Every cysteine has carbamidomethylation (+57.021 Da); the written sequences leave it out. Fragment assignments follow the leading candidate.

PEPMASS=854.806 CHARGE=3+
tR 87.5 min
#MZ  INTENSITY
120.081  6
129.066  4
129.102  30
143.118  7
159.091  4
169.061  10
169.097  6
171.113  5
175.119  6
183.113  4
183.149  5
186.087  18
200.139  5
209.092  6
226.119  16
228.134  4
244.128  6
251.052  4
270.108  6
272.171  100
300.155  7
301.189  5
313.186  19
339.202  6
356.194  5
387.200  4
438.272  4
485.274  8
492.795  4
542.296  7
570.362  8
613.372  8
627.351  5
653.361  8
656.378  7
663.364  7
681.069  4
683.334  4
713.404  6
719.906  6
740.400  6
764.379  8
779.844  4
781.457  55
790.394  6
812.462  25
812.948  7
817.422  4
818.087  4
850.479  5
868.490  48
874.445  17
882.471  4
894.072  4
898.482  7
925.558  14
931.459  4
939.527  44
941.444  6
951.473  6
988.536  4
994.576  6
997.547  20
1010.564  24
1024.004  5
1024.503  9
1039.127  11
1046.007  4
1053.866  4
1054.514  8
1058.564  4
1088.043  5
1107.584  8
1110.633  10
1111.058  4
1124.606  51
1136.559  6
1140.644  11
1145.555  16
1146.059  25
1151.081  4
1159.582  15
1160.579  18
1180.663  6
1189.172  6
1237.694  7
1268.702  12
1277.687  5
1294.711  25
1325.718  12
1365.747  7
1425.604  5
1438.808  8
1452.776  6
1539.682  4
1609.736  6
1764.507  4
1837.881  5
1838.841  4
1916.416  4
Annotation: no ion series assigned
Candidate sequences: none found
Neutral mass: 2561.396 Da

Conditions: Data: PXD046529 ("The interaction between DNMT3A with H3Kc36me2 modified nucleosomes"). The sample is from Homo sapiens. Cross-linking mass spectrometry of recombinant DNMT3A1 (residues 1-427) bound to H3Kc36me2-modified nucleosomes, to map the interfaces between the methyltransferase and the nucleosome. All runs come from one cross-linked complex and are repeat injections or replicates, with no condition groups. Recorded for this sample: material: recombinant DNMT3A1 (1-427) in complex with H3Kc36me2 nucleosomes; treatment: EDC/sulfo-NHS cross-linking; extract: gel bands above DNMT3A1 1-427, tryptic digest. Protease used: trypsin. Recorded on Orbitrap Fusion Lumos.